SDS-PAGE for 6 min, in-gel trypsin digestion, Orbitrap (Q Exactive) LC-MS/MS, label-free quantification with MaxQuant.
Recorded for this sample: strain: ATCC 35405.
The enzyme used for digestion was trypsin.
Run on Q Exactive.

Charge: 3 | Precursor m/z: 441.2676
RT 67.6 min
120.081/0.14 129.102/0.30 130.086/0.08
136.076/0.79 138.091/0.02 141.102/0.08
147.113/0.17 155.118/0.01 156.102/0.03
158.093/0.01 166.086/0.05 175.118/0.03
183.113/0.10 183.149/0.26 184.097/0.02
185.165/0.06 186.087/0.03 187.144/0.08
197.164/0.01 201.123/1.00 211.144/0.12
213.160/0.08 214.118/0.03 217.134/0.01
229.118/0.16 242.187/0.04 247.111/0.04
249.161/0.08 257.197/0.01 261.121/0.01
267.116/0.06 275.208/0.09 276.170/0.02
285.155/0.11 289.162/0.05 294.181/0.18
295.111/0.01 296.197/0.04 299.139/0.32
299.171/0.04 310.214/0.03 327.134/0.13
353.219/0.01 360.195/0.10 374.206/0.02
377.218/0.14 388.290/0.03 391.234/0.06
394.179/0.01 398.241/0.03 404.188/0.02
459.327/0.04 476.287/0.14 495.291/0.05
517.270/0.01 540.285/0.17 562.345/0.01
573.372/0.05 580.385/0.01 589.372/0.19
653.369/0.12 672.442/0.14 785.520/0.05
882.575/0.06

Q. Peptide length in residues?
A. Residue count: 11.

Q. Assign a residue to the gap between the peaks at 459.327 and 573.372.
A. Peak-to-peak difference 114.045; matches asparagine (N), residue mass 114.043.

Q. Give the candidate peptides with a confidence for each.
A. YYIPIVNALKK - very strong, 99%

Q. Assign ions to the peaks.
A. y1-H2O = 129.10 | y1-NH3 = 130.09 | immonium Y = 136.08 | y1 = 147.11 | y2-H2O = 257.20 | y2 = 275.21 | internal VNA = 285.16 | a2 = 299.14 | internal NAL = 299.17 | internal PIV = 310.21 | b2 = 327.13 | internal YIP = 374.21 | y3 = 388.29 | internal IVNA = 398.24 | y4 = 459.33 | internal PIVNA = 495.29 | y5 = 573.37 | y6 = 672.44 | y7 = 785.52 | y8 = 882.58